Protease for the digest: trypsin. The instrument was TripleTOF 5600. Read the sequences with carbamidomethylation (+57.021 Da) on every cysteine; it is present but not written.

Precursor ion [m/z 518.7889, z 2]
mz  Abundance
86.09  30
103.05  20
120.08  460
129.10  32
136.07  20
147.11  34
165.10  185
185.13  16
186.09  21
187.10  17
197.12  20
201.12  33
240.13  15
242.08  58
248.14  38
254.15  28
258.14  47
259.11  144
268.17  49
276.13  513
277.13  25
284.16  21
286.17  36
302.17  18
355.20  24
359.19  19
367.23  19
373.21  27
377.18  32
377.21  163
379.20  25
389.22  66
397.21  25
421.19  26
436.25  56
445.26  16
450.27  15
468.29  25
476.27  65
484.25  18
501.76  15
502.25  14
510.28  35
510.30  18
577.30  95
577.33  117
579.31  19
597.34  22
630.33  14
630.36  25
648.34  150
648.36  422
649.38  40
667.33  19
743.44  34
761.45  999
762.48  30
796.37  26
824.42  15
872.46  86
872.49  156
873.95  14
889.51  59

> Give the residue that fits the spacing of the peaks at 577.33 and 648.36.
The gap amounts to 71.03; the matching residue is alanine (A) at residue mass 71.04.

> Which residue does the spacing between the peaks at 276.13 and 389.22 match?
Subtraction gives 113.09, which matches the residue mass of leucine or isoleucine (L/I) (113.08).

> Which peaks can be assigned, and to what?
{"y3": 377.21, "y4": 476.27, "y5": 577.33, "y6": 648.36, "y7": 761.45, "y8": 889.51, "y8 2+": 445.26, "b2": 276.13, "b3": 389.22, "y2-H2O": 258.14, "y3-H2O": 359.19, "y6-H2O": 630.36, "y7-H2O": 743.44, "y8-NH3": 872.49, "y8-H2O 2+": 436.25, "b2-NH3": 259.11, "b8-H2O": 872.46, "a2": 248.14, "parent-NH3 2+": 510.28, "ATVT internal": 373.21, "immonium L/I": 86.09}

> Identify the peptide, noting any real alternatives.
FQIATVTEK 99%

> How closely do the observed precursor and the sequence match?
Calculated m/z 518.7873 implies an error of +3.1 ppm.

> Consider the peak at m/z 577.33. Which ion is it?
The ion at m/z 577.33 is y5, corresponding to the last 5 residues (TVTEK), charge 1+.